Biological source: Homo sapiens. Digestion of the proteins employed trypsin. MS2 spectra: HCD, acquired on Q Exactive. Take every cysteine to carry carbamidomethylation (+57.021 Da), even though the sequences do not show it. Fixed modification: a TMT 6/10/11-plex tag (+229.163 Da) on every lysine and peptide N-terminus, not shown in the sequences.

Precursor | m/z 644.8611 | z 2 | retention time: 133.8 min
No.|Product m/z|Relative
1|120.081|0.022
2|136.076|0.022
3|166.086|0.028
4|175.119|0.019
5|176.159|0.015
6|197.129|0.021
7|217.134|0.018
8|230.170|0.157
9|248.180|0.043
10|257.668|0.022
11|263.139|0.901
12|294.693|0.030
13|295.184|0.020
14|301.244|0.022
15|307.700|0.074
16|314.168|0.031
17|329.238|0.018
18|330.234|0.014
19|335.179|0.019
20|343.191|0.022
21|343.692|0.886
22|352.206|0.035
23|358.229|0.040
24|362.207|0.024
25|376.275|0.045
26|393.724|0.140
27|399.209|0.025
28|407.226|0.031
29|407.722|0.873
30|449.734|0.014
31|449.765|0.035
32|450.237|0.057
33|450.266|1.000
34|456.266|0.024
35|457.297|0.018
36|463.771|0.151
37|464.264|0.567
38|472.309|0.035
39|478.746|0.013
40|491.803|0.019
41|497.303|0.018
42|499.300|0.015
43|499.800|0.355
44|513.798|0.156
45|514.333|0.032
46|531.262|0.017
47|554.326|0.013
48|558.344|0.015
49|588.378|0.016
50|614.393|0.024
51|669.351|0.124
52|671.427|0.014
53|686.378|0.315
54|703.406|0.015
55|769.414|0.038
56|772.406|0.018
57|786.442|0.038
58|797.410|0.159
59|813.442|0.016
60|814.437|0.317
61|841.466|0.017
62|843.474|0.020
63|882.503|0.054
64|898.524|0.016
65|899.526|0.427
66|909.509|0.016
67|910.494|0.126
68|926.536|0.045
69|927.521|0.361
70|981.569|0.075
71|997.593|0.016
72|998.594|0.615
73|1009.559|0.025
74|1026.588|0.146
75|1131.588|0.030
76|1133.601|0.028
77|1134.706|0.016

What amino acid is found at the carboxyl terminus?
F, that is, phenylalanine.

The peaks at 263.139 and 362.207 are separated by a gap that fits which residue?
The gap is 99.068, which matches valine (V), residue mass 99.068.

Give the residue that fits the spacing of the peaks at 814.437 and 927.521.
Difference 113.084, in line with leucine or isoleucine (L/I) (residue mass 113.084).

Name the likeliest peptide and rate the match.
QRGDQLVPF, very high

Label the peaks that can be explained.
166.09,y1
263.14,y2
362.21,y3
358.23,b1
514.33,b2
686.38,b4
343.69,b4(2+)
814.44,b5
407.72,b5(2+)
927.52,b6
464.26,b6(2+)
1026.59,b7
513.80,b7(2+)
497.30,b2-NH3
554.33,b3-NH3
669.35,b4-NH3
335.18,b4-NH3(2+)
797.41,b5-NH3
399.21,b5-NH3(2+)
909.51,b6-H2O
910.49,b6-NH3
1009.56,b7-NH3
330.23,a1
786.44,a5
899.53,a6
998.59,a7
197.13,internal VP
120.08,F immonium
230.17,tag ion